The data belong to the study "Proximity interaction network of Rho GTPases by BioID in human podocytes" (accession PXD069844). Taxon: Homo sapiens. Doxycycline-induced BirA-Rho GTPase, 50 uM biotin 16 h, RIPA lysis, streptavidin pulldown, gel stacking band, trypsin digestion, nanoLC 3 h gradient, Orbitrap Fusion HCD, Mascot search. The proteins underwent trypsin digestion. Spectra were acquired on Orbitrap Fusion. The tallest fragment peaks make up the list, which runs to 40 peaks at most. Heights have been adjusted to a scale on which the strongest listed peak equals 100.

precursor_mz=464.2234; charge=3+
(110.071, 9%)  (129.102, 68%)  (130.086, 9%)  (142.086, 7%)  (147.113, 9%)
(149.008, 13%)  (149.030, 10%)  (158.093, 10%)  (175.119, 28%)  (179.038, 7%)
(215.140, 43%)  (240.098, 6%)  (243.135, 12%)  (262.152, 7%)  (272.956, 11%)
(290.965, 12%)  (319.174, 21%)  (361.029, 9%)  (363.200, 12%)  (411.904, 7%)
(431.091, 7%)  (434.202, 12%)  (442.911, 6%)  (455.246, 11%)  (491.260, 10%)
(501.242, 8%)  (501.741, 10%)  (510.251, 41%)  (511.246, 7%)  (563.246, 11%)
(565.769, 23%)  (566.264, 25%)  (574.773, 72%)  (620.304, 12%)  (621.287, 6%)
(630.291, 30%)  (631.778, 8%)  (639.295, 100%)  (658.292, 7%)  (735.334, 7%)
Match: LEEQRDEQTSR
Posterior probability: 99%
Alternative assignments: none found
Mods: none | Chemical formula: C54H91N19O24 | Calculated monoisotopic mass: 1389.6484 Da | Mass error: -0.0 ppm | Intensity explained: 62% | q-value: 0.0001
Assigned peaks: 158.093 (y1-NH3), 175.119 (y1), 215.140 (a2), 243.135 (b2), 262.152 (y2), 363.200 (y3), 491.260 (y4), 501.242 (y8-H2O²⁺), 501.741 (y8-NH3²⁺), 510.251 (y8²⁺), 565.769 (y9-H2O²⁺), 566.264 (y9-NH3²⁺), 574.773 (y9²⁺), 620.304 (y5), 630.291 (y10-H2O²⁺), 639.295 (y10²⁺), 735.334 (y6)